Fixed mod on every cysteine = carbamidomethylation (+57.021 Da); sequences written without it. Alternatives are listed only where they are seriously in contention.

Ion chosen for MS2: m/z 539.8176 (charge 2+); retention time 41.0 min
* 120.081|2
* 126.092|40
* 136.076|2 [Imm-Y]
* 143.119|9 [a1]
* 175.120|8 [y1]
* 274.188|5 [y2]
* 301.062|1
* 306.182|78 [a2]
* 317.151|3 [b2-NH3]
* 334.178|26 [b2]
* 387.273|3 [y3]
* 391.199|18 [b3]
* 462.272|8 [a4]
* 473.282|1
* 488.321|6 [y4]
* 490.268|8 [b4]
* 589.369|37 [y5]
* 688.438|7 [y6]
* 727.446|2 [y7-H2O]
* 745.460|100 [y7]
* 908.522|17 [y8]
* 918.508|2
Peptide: [Acetyl]-KYGVTTIVR
Probability: 50%
Lower-ranked matches: [Acetyl]-KYGVTTLVR, probability 50%

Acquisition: The sample material stems from Homo sapiens. The digest was prepared with trypsin. Peptide fragmentation: HCD.